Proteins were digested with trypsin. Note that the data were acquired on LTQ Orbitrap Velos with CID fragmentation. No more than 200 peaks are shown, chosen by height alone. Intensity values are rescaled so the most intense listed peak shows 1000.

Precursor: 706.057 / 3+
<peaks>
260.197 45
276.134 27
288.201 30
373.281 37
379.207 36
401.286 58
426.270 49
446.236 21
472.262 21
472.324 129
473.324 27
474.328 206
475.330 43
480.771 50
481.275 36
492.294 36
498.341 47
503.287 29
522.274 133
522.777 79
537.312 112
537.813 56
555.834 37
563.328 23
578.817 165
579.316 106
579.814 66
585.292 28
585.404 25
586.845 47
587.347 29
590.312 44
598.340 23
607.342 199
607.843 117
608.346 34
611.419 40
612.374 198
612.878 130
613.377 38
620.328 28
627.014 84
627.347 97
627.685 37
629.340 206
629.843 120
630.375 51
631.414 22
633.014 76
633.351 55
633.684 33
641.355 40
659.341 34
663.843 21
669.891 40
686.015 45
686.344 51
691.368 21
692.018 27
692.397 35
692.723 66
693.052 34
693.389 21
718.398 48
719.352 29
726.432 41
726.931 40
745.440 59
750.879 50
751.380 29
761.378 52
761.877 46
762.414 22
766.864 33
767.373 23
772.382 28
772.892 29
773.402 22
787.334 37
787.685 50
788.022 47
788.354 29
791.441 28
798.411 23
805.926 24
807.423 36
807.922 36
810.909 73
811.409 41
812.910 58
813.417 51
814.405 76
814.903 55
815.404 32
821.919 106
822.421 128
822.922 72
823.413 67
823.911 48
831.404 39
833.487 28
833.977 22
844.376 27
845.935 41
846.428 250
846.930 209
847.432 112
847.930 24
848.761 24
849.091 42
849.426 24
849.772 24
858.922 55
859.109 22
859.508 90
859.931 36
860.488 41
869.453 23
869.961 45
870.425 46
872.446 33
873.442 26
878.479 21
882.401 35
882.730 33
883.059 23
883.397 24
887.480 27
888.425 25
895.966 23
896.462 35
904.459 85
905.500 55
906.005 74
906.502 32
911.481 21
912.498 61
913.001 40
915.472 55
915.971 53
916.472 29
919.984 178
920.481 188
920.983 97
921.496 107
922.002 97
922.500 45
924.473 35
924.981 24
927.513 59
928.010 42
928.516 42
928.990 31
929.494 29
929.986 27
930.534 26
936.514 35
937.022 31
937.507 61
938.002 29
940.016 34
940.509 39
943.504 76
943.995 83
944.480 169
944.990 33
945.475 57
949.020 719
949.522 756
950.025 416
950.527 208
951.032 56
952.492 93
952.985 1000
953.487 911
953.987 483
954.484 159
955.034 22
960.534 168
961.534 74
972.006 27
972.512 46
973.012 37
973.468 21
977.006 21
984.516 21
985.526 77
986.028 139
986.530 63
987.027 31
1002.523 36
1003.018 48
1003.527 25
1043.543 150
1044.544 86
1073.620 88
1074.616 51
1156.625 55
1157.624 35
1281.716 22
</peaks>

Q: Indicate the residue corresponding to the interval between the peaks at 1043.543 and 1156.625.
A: A residue mass of 113.084, that of leucine or isoleucine (L/I), matches the observed gap of 113.082.

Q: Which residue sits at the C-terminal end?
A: The residue is lysine (K).

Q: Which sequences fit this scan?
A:
1) MLVDSLGDIVITNDGVTILK [0.99]

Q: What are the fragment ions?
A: 260.20 -> y2, 373.28 -> y3, 472.26 -> y9-NH3^2, 474.33 -> y4, 475.33 -> y4 iso1, 480.77 -> y9^2, 481.28 -> y9^2 iso1, 537.31 -> y10^2, 537.81 -> y10^2 iso1, 586.85 -> y11^2, 587.35 -> y11^2 iso1, 659.34 -> b6, 692.40 -> y13-NH3^2, 745.44 -> y7, 878.48 -> y17-NH3^2, 927.51 -> y18-H2O^2, 928.01 -> y18-H2O^2 iso1, 928.52 -> y18-H2O^2 iso2, 936.51 -> y18^2, 937.02 -> y18^2 iso1, 943.50 -> y9-NH3, 944.48 -> b9, 960.53 -> y9, 961.53 -> y9 iso1, 1043.54 -> b10, 1044.54 -> b10 iso1, 1073.62 -> y10, 1074.62 -> y10 iso1, 1156.63 -> b11, 1157.62 -> b11 iso1

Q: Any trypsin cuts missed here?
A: There are none.